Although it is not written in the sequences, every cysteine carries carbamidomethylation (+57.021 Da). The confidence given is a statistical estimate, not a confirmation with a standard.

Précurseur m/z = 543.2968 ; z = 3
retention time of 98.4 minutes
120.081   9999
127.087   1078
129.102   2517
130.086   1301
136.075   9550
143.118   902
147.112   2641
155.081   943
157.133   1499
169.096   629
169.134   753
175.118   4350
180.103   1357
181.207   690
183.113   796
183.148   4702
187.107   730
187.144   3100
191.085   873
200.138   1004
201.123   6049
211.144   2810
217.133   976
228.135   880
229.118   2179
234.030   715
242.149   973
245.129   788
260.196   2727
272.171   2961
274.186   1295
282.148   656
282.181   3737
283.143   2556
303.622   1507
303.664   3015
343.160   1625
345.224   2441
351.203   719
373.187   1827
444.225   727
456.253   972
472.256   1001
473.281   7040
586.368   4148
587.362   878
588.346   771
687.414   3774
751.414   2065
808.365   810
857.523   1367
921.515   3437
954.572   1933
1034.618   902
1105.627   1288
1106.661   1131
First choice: DLNLM[Oxidation]APGLTIQAVR
Posterior probability: 99%
Not ruled out: none
Modifications: oxidation on M5 | Molecular formula: C70H122N20O22S | Calculated monoisotopic mass: 1626.8763 Da | Share of listed intensity explained: 30% | Bonds covered: 10 of 14 | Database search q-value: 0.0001 | Protein: Erlin-1 (ERLIN1, O75477) | Location: 157-171 | Stretches of unproven order: D1-L2, L4-A6, G8-L9
What each peak is: 175.118: y_1 | 201.123: a_2 | 229.118: b_2 | 274.186: y_2 | 343.160: b_3 | 345.224: y_3 | 473.281: y_4 | 586.368: y_5 | 687.414: y_6 | 857.523: y_8 | 954.572: y_9

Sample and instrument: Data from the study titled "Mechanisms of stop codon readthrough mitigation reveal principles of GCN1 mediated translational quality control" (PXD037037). Species listed for the study: Caenorhabditis elegans and Homo sapiens. Protease for the digest: trypsin. Tandem mass spectra were obtained on Q Exactive HF by means of HCD fragmentation.